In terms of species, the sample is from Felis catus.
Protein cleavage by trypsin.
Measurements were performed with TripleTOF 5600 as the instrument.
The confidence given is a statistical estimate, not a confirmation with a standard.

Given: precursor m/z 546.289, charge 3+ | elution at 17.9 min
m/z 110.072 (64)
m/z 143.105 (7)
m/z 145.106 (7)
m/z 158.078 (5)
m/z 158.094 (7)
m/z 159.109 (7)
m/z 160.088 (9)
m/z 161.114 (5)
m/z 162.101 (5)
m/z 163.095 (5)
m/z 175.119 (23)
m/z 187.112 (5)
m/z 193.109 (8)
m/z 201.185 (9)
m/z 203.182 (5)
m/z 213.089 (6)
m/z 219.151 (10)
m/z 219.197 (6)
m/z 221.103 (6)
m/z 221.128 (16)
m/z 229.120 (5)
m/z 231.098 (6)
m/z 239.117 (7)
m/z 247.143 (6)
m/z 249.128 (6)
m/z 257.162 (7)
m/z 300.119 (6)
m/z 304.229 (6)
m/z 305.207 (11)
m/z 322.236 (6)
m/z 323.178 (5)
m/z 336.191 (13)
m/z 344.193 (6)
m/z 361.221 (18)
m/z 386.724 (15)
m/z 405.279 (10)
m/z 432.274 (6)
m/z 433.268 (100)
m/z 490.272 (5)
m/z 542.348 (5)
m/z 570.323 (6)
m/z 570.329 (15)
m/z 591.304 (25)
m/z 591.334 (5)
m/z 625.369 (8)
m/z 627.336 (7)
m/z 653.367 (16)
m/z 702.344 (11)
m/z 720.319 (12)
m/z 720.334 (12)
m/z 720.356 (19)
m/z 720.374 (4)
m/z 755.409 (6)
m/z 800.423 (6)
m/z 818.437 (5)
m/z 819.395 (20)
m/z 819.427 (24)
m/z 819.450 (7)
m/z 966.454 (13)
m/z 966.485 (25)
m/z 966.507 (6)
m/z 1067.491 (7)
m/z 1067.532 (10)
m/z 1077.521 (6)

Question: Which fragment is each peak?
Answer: 175.119 y(1), 361.221 y(3), 490.272 y(4), 591.304 y(5), 720.356 y(6), 819.427 y(7), 966.485 y(8), 1067.532 y(9), 433.268 b(1), 570.329 b(2), 336.191 b(3)++, 818.437 b(4), 158.094 y(1)-NH3, 257.162 y(2)-NH3, 344.193 y(3)-NH3, 702.344 y(6)-H2O, 653.367 b(3)-H2O, 800.423 b(4)-H2O, 405.279 a(1), 219.151 internal-FV-CO, 231.098 internal-ET, 247.143 internal-FV, 110.072 immonium H

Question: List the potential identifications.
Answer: (itraq8)-QHTFVETESVR (near certain)

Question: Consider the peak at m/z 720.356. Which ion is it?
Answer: The ion y(6) gives the peak at m/z 720.356; it corresponds to the last 6 residues (ETESVR), charge 1+.

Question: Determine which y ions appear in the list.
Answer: y1, y3, y4, y5, y6, y7, y8 and y9.